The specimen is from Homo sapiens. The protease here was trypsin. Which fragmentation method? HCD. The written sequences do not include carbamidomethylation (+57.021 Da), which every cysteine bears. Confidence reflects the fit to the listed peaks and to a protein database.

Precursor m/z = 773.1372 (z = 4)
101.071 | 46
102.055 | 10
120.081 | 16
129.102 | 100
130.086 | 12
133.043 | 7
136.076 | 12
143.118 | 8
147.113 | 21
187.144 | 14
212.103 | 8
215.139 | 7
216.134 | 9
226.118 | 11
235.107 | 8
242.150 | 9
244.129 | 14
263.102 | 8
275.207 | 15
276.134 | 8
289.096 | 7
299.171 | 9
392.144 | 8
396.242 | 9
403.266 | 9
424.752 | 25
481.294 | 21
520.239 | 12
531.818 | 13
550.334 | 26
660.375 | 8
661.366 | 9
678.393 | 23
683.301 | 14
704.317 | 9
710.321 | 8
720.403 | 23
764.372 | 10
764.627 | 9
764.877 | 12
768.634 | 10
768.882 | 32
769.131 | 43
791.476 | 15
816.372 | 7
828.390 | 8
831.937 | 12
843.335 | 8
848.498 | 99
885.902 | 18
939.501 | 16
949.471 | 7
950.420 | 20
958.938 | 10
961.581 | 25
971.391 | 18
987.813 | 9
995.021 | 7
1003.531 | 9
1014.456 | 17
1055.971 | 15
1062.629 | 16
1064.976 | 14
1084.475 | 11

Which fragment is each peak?
y1 +K (147.113), y2 +K (275.207), y3 +Q (403.266), y4 +F (550.334), y5 +Q (678.393), y6 +L (791.476), y6++ (396.242), y7 +G (848.498), y7++ (424.752), y8 +L (961.581), y8++ (481.294), y9 +T (1062.629), y9++ (531.818), y11++ +EQ (660.375), y14++ +VED (831.937), y16++ +SK (939.501), y17++ +Q (1003.531), y23+++ (949.471), y24+++ +D (987.813), b2 +KD (244.129), b4 +FE (520.239), b5 +Y (683.301), b6 +C (843.335), b7 +Q (971.391), b8 +L (1084.475), b13++ (828.390), b14++ +D (885.902), b15++ +E (950.420), b16++ +Q (1014.456), b17++ +T (1064.976), b17+++ (710.321), y1-H2O (129.102), y1-NH3 (130.086), y5-NH3 (661.366), y17-NH3++ (995.021), b2-H2O (226.118), b17-H2O++ (1055.971), a2 (216.134), precursor-H2O++++ (768.634), precursor-NH3++++ (768.882), int(TL-CO) (187.144), int(TL) (215.139), int(DF-CO) (235.107), int(QL) (242.150), int(DF) (263.102), int(QF) (276.134), int(CQ) (289.096), int(GLQ) (299.171), int(DFE) (392.144), imm Q (101.071), imm E (102.055), imm F (120.081), imm C(cam) (133.043), imm Y (136.076), precursor-NH3++++ M+1 (769.131)

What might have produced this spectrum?
KDFEYCQLQSKVEDEQTLGLQFQKK - 99%

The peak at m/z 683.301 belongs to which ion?
m/z 683.301 is b5: the first 5 residues (KDFEY), charge 1+.

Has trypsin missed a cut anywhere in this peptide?
Number missed: 3, directly after K1, K11 and K24.